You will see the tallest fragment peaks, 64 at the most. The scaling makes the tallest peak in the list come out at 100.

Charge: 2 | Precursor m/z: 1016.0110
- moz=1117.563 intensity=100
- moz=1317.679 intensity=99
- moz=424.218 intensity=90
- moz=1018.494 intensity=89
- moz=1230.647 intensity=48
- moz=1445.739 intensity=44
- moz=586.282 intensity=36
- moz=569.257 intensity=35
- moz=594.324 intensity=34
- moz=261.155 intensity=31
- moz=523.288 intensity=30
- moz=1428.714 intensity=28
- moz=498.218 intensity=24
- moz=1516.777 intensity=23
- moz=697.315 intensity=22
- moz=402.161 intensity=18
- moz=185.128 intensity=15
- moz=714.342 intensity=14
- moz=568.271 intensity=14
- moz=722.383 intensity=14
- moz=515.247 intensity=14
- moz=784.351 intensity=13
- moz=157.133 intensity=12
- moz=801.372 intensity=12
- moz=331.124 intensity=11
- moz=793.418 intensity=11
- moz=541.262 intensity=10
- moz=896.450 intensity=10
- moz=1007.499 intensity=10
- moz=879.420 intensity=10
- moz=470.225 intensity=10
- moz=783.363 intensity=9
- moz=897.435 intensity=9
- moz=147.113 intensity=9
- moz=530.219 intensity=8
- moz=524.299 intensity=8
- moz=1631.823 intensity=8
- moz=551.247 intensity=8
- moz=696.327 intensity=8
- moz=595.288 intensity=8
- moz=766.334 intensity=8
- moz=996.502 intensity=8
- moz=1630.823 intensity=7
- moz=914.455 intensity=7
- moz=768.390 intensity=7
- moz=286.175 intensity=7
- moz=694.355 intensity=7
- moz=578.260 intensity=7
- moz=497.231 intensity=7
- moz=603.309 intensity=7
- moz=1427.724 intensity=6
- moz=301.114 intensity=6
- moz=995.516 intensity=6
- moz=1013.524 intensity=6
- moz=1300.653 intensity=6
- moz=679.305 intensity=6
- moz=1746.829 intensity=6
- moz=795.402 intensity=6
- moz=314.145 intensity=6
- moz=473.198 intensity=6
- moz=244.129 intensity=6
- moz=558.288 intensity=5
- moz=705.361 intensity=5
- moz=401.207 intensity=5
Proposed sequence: ALTDNAQSLVN[-17.0265]GAAQAVYNK (fair)
Measured neutral mass: 2030.007 Da
Peaks accounted for: 147.11: y1, 157.13: a2, 185.13: b2, 244.13: y2-NH3, 261.16: y2, 286.18: b3, 301.11: internal-DNA, 314.15: internal-NAQ, 331.12: internal-TDN, 401.21: b4, 402.16: internal-TDNA, 424.22: y3, 497.23: b5-H2O, 498.22: b5-NH3, 515.25: b5, 523.29: y4, 558.29: a6, 568.27: b6-H2O, 569.26: b6-NH3, 586.28: b6, 594.32: y5, 696.33: b7-H2O, 697.32: b7-NH3, 705.36: y6-NH3, 714.34: b7, 722.38: y6, 783.36: b8-H2O, 784.35: b8-NH3, 793.42: y7, 801.37: b8, 896.45: b9-H2O, 897.44: b9-NH3, 914.46: b9, 995.52: b10-H2O, 996.50: b10-NH3, 1007.50: prec-NH3++, 1013.52: b10, 1018.49: y10, 1117.56: y11, 1230.65: y12, 1300.65: y13-NH3, 1317.68: y13, 1427.72: y14-H2O, 1428.71: y14-NH3, 1445.74: y14, 1516.78: y15, 1630.82: y16, 1631.82: y16 isotope

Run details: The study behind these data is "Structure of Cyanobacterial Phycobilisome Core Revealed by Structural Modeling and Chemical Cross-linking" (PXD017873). Taxon: Synechocystis sp. PCC 6803 substr. GT-S. Conditions of this sample: treatment: BS3 chemical cross-linking. The peptides come from proteins digested with trypsin. The instrument used was Q Exactive HF.